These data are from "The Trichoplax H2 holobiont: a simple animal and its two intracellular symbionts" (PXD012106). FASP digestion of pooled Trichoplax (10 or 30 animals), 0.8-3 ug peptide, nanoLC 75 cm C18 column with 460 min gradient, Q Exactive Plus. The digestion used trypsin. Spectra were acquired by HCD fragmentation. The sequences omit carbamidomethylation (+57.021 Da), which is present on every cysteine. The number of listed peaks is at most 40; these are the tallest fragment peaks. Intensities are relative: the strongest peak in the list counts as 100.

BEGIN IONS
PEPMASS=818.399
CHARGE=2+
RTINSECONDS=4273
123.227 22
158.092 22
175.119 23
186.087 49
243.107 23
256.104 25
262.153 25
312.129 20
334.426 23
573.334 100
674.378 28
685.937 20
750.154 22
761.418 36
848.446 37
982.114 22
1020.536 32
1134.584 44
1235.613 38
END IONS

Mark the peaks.
175.119 [y1] | 262.153 [y2] | 573.334 [y5] | 674.378 [y6] | 761.418 [y7] | 848.446 [y8] | 1020.536 [y10] | 1134.584 [y11] | 1235.613 [y12] | 186.087 [b2] | 243.107 [b3] | 312.129 [b4-H2O] | 158.092 [a2]

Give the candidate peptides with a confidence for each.
NAGSATNTASSTPTLSR
ID confidence: firm
Alternative assignments: none

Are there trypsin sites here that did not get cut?
Missed cleavages: none.

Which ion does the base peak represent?
m/z 573.334 corresponds to y5, i.e. the last 5 residues (PTLSR), charge 1+.

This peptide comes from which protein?
Enhancer of mRNA-decapping protein 4 WD40 repeat region domain-containing protein (TRIADDRAFT_59925, B3S6T8, Trichoplax adhaerens), residues 973 to 989.